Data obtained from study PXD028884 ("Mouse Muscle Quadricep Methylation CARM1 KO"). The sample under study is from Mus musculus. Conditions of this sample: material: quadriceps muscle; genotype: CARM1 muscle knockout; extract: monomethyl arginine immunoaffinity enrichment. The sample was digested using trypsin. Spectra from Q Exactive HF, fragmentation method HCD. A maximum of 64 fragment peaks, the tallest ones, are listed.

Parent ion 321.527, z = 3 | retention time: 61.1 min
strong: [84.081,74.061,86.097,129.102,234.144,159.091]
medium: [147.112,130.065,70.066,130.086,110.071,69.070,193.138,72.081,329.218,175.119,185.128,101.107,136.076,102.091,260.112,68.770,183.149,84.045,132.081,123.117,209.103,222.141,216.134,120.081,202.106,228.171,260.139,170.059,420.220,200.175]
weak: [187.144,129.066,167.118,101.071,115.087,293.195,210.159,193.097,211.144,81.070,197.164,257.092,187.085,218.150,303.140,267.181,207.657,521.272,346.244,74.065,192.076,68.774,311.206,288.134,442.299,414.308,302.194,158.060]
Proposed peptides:
* KVTITWSK - confident
Mods: none
Calculated mass: 961.5597 Da
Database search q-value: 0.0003
Species: Mus musculus
Precursor neutral mass: 961.559 Da
Order not fixed by the main ion series: K1-V2
Annotation:
72.081,V immonium
74.061,y1^2+
84.081,K-NH3 immonium
86.097,L/I immonium
101.107,a1
129.102,y1-H2O
130.086,y1-NH3
147.112,y1
159.091,W immonium
200.175,a2
202.106,y3-NH3^2+
210.159,b2-H2O
211.144,b2-NH3
216.134,y2-H2O
228.171,b2
234.144,y2
260.139,internal-TW-CO
288.134,internal-TW
311.206,b3-H2O
329.218,b3
414.308,a4
420.220,y3
442.299,b4
521.272,y4